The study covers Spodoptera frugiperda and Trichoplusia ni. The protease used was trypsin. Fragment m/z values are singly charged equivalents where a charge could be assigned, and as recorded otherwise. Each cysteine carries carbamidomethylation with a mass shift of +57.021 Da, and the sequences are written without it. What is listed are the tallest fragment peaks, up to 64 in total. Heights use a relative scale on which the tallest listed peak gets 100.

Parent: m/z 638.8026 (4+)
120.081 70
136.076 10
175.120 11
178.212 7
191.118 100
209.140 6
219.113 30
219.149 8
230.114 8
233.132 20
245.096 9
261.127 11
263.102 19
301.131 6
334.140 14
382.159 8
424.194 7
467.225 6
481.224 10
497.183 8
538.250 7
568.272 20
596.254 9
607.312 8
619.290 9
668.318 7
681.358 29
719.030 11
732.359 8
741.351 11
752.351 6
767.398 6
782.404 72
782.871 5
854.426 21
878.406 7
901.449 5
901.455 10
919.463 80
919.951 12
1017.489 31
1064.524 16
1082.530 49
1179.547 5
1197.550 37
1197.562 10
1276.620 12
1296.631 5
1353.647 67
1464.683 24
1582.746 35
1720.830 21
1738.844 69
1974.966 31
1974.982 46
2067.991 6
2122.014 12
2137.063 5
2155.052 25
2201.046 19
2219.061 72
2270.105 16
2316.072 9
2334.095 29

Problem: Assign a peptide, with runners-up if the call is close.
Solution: {"AFDPM[Oxidation]HVGVTQGVDYHTLTYER": 0.99}

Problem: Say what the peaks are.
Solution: {"F immonium": 120.081, "Y immonium": 136.076, "y1+": 175.120, "a2+": 191.118, "b2+": 219.113, "internal TQ": 230.114, "internal PM[Oxidation]": 245.096, "internal FD": 263.102, "internal YH": 301.131, "b3+": 334.140, "y3+": 467.225, "internal PM[Oxidation]HV": 481.224, "internal DPM[Oxidation]H": 497.183, "y4+": 568.272, "y11-H2O++": 668.318, "y5+": 681.358, "y12++": 741.351, "y6+": 782.404, "y13-H2O++": 782.871, "y7-H2O+": 901.455, "y7+": 919.463, "y8-H2O+": 1064.524, "y8+": 1082.530, "y9-H2O+": 1179.547, "y9+": 1197.550, "y10+": 1296.631, "y11+": 1353.647, "y12-NH3+": 1464.683, "y13+": 1582.746, "y15-H2O+": 1720.830, "y15+": 1738.844, "y17+": 1974.966, "y18+": 2122.014, "y19-CH4SO+": 2155.052, "y19-H2O+": 2201.046, "y19+": 2219.061, "y20-H2O+": 2316.072, "y20+": 2334.095}

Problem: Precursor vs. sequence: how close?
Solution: Calculated m/z: 638.8023; error: +0.4 ppm.

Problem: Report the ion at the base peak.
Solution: The ion a2+ gives the peak at m/z 191.118; it corresponds to the first 2 residues (AF), charge 1+, minus CO.

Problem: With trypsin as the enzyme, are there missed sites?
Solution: Missed cleavages: none.

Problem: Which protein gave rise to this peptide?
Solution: Uncharacterized protein LOC113498483 isoform X1 (LOC113498483, A0A7E5W108, Trichoplusia ni), residues 473 to 494.